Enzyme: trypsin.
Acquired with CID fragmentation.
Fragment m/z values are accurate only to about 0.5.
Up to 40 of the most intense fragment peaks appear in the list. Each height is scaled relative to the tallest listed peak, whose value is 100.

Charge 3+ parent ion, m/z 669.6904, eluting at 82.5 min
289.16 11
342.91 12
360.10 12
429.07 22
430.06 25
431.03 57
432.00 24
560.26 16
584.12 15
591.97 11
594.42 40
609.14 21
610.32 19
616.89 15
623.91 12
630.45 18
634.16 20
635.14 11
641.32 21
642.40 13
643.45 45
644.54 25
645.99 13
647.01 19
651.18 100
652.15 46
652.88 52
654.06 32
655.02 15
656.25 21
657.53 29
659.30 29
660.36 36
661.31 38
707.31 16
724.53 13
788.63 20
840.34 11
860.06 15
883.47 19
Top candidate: LQYTSAPDVLVLFEAANR (confidence 0.90)
PTMs: none
Elemental formula: C91H143N23O28
Precursor mass error: +1.0 ppm
Matched intensity: 31%
Bonds covered: 8 of 17
Neutral mass: 2006.049 Da
Residues the ladder does not order: L1-Q2, Y3-P7, D8-V11, N17-R18
Assignments:
651.18 → b12++
431.03 → y4+
594.42 → b11++
883.47 → y16++
707.31 → y6+
560.26 → y5+
860.06 → b16++
724.53 → b13++
623.91 → y11++
360.10 → y3+
289.16 → y2+